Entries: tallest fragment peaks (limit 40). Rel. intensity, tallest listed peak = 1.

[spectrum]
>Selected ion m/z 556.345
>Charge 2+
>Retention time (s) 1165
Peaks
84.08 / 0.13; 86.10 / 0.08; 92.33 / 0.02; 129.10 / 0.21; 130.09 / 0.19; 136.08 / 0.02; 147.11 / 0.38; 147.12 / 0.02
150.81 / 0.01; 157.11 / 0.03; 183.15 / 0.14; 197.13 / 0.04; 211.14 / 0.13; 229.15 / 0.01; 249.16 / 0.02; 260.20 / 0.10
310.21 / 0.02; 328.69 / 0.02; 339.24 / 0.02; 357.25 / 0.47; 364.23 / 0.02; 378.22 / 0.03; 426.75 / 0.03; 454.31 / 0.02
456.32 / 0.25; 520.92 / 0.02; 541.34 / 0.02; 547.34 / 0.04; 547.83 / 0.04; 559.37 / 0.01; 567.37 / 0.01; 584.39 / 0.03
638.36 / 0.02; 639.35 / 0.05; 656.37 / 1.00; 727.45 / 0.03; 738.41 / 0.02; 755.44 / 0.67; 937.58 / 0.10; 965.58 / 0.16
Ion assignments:
147.11 y1
260.20 y2
357.25 y3
456.32 y4
454.31 b4
541.34 b5
656.37 b6
328.69 b6²⁺
755.44 b7
378.22 b7²⁺
426.75 b8²⁺
965.58 b9
129.10 y1-H2O
130.09 y1-NH3
339.24 y3-H2O
638.36 b6-H2O
639.35 b6-NH3
738.41 b7-NH3
937.58 a9
547.34 prec-H2O²⁺
547.83 prec-NH3²⁺
183.15 internal PL-CO
197.13 internal VP
211.14 internal PL
310.21 internal VPL
84.08 Imm-K-NH3
86.10 Imm-L/I
Sequence: RLALSDVPLK
P(correct): 99%
Elemental formula: C50H90N14O14
Monoisotopic mass: 1110.6761 Da
Intensity explained: 94%
Bonds covered: 6 of 9
Residues whose order the peaks leave open: R1-L4

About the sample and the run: Recorded for this sample: organism: Arabidopsis thaliana; strain: Columbia; material: native 2D gel piece of submerged culture medium; genotype: wild type; medium: B5 liquid medium with 1% sucrose; extract: in-gel Lys-C/trypsin digest. Enzyme: trypsin. Fragmentation was carried out by HCD, with Q Exactive as the instrument.